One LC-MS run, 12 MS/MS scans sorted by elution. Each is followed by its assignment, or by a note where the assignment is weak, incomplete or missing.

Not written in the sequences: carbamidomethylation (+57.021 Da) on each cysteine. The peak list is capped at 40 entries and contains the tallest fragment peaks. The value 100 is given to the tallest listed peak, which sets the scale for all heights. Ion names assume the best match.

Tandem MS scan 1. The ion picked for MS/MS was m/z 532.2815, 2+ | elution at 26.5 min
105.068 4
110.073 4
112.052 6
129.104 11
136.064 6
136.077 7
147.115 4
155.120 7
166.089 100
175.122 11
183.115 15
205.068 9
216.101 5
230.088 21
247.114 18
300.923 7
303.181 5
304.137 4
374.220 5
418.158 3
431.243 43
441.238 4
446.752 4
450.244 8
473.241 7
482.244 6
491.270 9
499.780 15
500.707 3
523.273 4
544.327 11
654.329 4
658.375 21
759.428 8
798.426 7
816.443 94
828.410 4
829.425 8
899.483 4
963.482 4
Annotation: y1 = 175.12; b2-CH4SO = 183.12; internal-M[Oxidation]G = 205.07; internal-TN = 216.10; b2 = 247.11; y2 = 303.18; b3 = 304.14; y3 = 374.22; y4 = 431.24; y9-CH4SO++ = 450.24; y9-H2O++ = 473.24; y9++ = 482.24; precursor-CH4SO++ = 499.78; y5 = 544.33; y6 = 658.38; y7 = 759.43; y8-H2O = 798.43; y8 = 816.44; y9-CH4SO = 899.48; y9 = 963.48
First choice: VM[Oxidation]GTNLGAQR via the M+1 peak
Est. probability: 99%

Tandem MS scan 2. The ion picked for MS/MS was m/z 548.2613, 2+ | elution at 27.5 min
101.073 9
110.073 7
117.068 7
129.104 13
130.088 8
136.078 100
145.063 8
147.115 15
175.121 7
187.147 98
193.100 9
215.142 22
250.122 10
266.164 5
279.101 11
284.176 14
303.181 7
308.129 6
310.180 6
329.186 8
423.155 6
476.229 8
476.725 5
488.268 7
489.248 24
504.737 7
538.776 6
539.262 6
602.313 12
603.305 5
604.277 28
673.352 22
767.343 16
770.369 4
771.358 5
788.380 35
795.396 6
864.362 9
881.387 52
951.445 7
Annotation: imm Q = 101.07; imm Y = 136.08; y1 = 175.12; a2 = 187.15; b2 = 215.14; internal-YN[Deamidated] = 279.10; y2 = 303.18; b3 = 329.19; y4 = 489.25; precursor-H2O++ = 539.26; y5 = 604.28; y6 = 767.34; y7-NH3 = 864.36; y7 = 881.39
First choice: TINYN[Deamidated]GEQR
Est. probability: 99%

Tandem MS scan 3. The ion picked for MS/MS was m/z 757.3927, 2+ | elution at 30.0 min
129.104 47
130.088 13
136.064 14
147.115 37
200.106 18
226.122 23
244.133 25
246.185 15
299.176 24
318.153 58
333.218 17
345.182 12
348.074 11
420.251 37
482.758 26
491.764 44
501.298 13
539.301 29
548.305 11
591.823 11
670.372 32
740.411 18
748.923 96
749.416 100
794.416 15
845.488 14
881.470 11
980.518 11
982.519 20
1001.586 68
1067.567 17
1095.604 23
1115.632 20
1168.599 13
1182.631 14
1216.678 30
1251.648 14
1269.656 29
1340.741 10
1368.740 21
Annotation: y1-H2O = 129.10; y1-NH3 = 130.09; y1 = 147.12; b2-H2O = 226.12; b2 = 244.13; b3 = 345.18; y6 = 794.42; y8 = 980.52; y10 = 1168.60; y11-H2O = 1251.65; y11 = 1269.66
First choice: DKTTSSVYIENQK via the M+1 peak
Est. probability: 90%

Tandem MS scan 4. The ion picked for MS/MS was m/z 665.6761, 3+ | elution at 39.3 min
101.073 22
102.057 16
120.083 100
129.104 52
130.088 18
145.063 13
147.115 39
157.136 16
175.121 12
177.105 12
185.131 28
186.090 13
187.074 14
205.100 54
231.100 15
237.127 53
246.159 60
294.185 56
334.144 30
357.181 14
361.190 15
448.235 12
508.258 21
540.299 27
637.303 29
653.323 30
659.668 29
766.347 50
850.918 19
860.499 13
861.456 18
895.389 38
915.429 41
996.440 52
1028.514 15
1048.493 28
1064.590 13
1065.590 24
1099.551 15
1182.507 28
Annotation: imm Q = 101.07; imm E = 102.06; imm F = 120.08; y1-H2O = 129.10; y1-NH3 = 130.09; b2 = 145.06; y1 = 147.12; y2 = 294.19; y7++ = 448.24; y9++ = 540.30; y5 = 653.32; precursor-NH3+++ = 659.67; b15++ = 850.92; y14++ = 861.46; b8 = 915.43; b9 = 1028.51; b10 = 1099.55
First choice: SGQELREDLANKTEEFK via the M+1 peak
Est. probability: 90%

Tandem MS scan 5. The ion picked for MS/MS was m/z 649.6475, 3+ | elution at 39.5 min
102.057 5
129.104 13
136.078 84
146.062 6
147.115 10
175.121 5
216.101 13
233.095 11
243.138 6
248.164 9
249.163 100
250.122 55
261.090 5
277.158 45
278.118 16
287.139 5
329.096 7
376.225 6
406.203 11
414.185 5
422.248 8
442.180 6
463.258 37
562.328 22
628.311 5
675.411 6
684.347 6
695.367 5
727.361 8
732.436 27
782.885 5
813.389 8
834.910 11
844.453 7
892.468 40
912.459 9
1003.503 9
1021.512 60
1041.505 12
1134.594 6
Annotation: imm E = 102.06; y1-H2O = 129.10; imm Y = 136.08; y1 = 147.12; a2 = 250.12; b2-NH3 = 261.09; b2 = 278.12; internal-SQA = 287.14; y3 = 422.25; y5 = 684.35; y12-CH4SO++ = 695.37; y12++ = 727.36; y13-NH3++ = 782.89; y6 = 813.39; y14++ = 834.91; y7 = 912.46; y8 = 1041.51
First choice: NYSQAQNVEVEFDM[Oxidation]KK via the M+1 peak
Est. probability: 99%

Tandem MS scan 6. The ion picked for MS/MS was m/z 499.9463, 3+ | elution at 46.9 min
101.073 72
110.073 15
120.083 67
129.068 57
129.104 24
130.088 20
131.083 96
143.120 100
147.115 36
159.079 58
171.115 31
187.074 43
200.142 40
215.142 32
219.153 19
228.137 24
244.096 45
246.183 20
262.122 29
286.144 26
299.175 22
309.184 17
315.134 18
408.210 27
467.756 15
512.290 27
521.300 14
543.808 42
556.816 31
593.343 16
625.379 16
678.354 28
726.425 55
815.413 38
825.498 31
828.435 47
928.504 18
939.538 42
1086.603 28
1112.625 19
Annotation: imm H = 110.07; y1-H2O = 129.10; y1-NH3 = 130.09; a2 = 131.08; y1 = 147.12; b2 = 159.08; internal-ANI = 299.18; y7++ = 408.21; y9-H2O++ = 512.29; y9++ = 521.30; y10++ = 556.82; y6 = 678.35; y7 = 815.41; y8 = 928.50; y10 = 1112.63
First choice: SANIALIHYTD[Dehydrated]GIK
Est. probability: 45%
Alternative assignments: SANIALIHYT[Dehydrated]DGIK (40%)
Same sequence; the site is what is uncertain.

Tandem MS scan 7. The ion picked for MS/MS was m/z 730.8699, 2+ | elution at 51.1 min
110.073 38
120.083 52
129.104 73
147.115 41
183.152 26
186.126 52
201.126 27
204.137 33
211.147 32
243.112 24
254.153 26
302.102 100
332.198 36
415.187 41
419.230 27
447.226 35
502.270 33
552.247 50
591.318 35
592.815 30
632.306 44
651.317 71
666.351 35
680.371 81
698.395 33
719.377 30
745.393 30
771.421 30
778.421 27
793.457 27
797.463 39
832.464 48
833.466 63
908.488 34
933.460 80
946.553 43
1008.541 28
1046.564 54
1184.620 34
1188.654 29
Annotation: y1-H2O = 129.10; y1 = 147.12; y2-H2O = 186.13; y2 = 204.14; b3 = 302.10; y4 = 332.20; b4 = 415.19; y5 = 447.23; y7 = 632.31; y8 = 745.39; y10 = 933.46
First choice: DGEILGMIGQN[Deamidated]GAGK
Est. probability: 99%

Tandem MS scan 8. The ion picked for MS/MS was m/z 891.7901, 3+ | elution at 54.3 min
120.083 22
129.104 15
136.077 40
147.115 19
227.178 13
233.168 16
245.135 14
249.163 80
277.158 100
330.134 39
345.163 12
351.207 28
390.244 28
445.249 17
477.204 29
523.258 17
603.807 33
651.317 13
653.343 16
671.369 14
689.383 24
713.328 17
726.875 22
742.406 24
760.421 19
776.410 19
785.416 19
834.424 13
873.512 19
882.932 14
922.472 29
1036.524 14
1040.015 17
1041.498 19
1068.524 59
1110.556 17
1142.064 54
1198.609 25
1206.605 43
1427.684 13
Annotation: imm F = 120.08; y1-H2O = 129.10; imm Y = 136.08; y1 = 147.12; a2 = 249.16; b2 = 277.16; b3 = 390.24; y19-CH4SO++ = 1036.52; y18++ = 1040.02; y19++ = 1068.52; y20++ = 1142.06; y21++ = 1198.61
First choice: LYLFGGELM[Oxidation]NERPETITDEVTTK via the M+1 peak
Est. probability: 60%

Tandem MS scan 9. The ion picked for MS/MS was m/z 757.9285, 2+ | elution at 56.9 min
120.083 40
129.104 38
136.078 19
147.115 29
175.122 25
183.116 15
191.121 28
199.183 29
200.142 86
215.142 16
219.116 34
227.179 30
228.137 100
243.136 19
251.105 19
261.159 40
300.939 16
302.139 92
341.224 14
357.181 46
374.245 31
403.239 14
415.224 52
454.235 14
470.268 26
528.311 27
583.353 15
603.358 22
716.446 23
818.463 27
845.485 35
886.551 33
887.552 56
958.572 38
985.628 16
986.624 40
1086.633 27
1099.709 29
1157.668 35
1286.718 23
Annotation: y1 = 175.12; a2 = 200.14; b2 = 228.14; b3 = 357.18; y3 = 403.24; y5 = 603.36; y6 = 716.45; y7 = 845.49; y8 = 958.57; y9 = 1086.63; y10 = 1157.67; y11 = 1286.72
First choice: NLEAQLELTVIDR via the M+1 peak
Est. probability: 99%

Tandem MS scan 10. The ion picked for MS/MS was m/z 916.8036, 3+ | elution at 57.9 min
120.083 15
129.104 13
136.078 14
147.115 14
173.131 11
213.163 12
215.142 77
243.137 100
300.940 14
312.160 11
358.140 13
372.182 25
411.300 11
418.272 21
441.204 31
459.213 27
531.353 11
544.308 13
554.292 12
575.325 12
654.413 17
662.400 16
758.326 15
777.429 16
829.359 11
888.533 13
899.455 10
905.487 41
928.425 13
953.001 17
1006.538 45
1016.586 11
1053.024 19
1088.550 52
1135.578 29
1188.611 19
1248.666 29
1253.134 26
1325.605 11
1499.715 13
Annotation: y1-H2O = 129.10; imm Y = 136.08; y1 = 147.12; internal-VL = 213.16; a2 = 215.14; b2 = 243.14; b3 = 372.18; y4 = 418.27; b4-H2O = 441.20; b4 = 459.21; y5 = 531.35; b5-H2O = 554.29; y6 = 662.40; y7 = 777.43; y9 = 905.49; y10 = 1006.54; y20++ = 1053.02; y21++ = 1088.55; y11 = 1135.58; y23++ = 1188.61; y12 = 1248.67; y24++ = 1253.13; b14 = 1499.72
First choice: LEESIAAEGYHEAVLETGADMLGTIK via the M+1 peak
Est. probability: 99%

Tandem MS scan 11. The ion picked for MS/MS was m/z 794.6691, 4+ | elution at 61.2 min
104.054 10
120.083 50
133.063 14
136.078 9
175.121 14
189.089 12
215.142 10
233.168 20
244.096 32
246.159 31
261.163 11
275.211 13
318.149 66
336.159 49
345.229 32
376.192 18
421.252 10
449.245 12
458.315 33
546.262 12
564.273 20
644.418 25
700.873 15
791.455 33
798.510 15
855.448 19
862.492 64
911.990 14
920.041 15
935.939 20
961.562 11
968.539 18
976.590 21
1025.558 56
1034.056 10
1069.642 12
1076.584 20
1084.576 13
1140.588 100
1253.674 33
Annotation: imm M = 104.05; imm Y = 136.08; b2 = 244.10; y2 = 275.21; y15++ = 855.45; y16++ = 911.99; y17++ = 968.54; y18++ = 1034.06; y19++ = 1084.58
First choice: DQYGTTVLQTMLLSNVLEDQYGSKVDKK via the M+2 peak
Est. probability: 90%

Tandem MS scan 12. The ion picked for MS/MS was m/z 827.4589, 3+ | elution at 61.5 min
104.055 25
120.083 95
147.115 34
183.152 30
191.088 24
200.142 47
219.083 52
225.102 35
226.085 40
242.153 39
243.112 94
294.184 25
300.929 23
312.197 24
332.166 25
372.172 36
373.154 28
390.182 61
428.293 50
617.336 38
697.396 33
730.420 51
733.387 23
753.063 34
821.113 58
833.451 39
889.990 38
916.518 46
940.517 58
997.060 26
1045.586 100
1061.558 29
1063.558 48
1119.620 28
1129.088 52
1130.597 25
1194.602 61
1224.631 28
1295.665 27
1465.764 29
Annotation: imm F = 120.08; y1 = 147.12; y2-H2O = 200.14; b2-H2O = 225.10; b2-NH3 = 226.09; internal-GLA = 242.15; b2 = 243.11; internal-PLT-H2O = 294.18; internal-PLT = 312.20; b3-H2O = 372.17; b3-NH3 = 373.15; b3 = 390.18; y20+++ = 697.40; y14++ = 733.39; precursor-H2O+++ = 821.11; y16++ = 833.45; y17++ = 889.99; y18++ = 940.52; y19++ = 997.06; y20++ = 1045.59; y10 = 1061.56; y11 = 1224.63; y12 = 1295.67; y14 = 1465.76
First choice: QNFPLTLSIGLAYGDKDLSDLAK via the M+1 peak
Est. probability: 99%

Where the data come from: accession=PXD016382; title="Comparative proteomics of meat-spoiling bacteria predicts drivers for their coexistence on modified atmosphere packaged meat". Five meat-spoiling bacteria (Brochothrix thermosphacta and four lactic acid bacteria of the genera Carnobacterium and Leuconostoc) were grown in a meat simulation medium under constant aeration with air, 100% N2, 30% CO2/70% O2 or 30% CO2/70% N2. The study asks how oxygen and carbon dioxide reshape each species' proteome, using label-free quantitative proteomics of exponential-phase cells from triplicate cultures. Sample conditions: material: bacterial cells; medium: meat simulation medium; time: exponential growth phase. The proteins were cleaved with trypsin. The spectra come from Q Exactive HF-X, and fragmentation was by HCD.